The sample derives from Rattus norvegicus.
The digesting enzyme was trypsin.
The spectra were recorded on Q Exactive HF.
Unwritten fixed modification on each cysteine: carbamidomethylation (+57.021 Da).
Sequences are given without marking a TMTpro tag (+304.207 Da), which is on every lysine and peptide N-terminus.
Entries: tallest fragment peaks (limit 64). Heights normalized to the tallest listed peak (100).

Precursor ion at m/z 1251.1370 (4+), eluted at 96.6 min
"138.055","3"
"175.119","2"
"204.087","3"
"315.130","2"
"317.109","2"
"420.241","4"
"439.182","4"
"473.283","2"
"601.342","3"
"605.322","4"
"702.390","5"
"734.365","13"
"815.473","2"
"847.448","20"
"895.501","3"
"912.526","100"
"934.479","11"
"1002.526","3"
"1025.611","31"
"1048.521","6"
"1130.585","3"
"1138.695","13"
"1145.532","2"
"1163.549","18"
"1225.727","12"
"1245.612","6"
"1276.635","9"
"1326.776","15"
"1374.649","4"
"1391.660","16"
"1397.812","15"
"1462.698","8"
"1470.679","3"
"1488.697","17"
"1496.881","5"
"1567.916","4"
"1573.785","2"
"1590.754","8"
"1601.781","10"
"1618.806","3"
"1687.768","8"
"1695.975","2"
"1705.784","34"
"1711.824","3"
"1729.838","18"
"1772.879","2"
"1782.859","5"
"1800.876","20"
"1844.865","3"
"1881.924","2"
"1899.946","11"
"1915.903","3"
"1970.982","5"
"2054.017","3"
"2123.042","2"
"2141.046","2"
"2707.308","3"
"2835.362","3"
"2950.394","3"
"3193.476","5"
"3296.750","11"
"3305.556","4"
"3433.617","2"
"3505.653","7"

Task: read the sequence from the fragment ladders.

With a charge of 4+, the precursor at m/z 1251.1370 amounts to 5000.519 Da as a neutral molecule.

y series, read from the C-terminus, starting from water plus a proton (19.018):
y1 175.119: +156.101 = R
y? 473.283: +298.164 = a stretch that the mass alone does not identify
y? 601.342: +128.059 = Q
y? 702.390: +101.048 = T
y? 815.473: +113.083 = L/I
y? 912.526: +97.053 = P
y? 1025.611: +113.085 = L/I
y? 1138.695: +113.084 = L/I
y? 1225.727: +87.032 = S
y? 1326.776: +101.049 = T
y? 1397.812: +71.036 = A
y? 1496.881: +99.069 = V
y? 1567.916: +71.035 = A
y? 1695.975: +128.059 = Q
y? 3296.750: +1600.775 = a stretch that the mass alone does not identify
From the last y ion up to MH+: 1704.78 = a stretch that the mass alone does not identify

b series, read from the N-terminus, beginning at a proton (1.007):
b1 420.241: +419.234 = D with the terminal +304.21
b3 605.322: +185.081 = a gap, perhaps A + N, or G + Q
b4 734.365: +129.043 = E
b5 847.448: +113.083 = L/I
b6 934.479: +87.031 = S
b7 1048.521: +114.042 = N
b8 1163.549: +115.028 = D
b9 1276.635: +113.086 = L/I
b10 1391.660: +115.025 = D
b11 1462.698: +71.038 = A
b12 1590.754: +128.056 = Q
b13 1705.784: +115.030 = D
b? 2707.308: +1001.524 = a stretch that the mass alone does not identify
b? 2835.362: +128.054 = Q
b? 2950.394: +115.032 = D
b? 3193.476: +243.082 = a gap, perhaps D + Q, or E + N, or G + W
b? 3505.653: +312.177 = a stretch that the mass alone does not identify

b 3193.476 plus y 1695.975 differs from the neutral mass plus two protons by 113.08 = L/I

Reading, N- to C-terminus: D[gap 185.081]ELSNDLDAQD[gap 1001.524]QD[gap 243.082]LQAVATSLLPLTQ[gap 298.164]R (unresolved stretches are given as masses). Any L could be I.

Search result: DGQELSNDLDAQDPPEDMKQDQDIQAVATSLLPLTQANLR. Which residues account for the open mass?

GQ accounts for the 185.081 gap (calc. 185.080).
PPEDMK[TMTpro] accounts for the 1001.524 gap (calc. 1001.518).
QD accounts for the 243.082 gap (calc. 243.086).
ANL accounts for the 298.164 gap (calc. 298.164).
Calculated mass 5000.517 Da; observed 5000.519 Da.

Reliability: 99%
Interpreted peaks: 175.119 [y1], 473.283 [y4], 601.342 [y5], 702.390 [y6], 815.473 [y7], 912.526 [y8], 1025.611 [y9], 1138.695 [y10], 1225.727 [y11], 1326.776 [y12], 1397.812 [y13], 1496.881 [y14], 1567.916 [y15], 1695.975 [y16], 3296.750 [y27], 420.241 [b1], 605.322 [b3], 734.365 [b4], 847.448 [b5], 934.479 [b6], 1048.521 [b7], 1163.549 [b8], 1276.635 [b9], 1391.660 [b10], 1462.698 [b11], 1590.754 [b12], 1705.784 [b13], 2707.308 [b19], 2835.362 [b20], 2950.394 [b21], 3193.476 [b23], 3505.653 [b26], 895.501 [y8-NH3], 1145.532 [b8-H2O], 1687.768 [b13-H2O], 315.130 [int. GQE], 317.109 [int. SND], 439.182 [int. DPPE], 1002.526 [int. PPEDMK]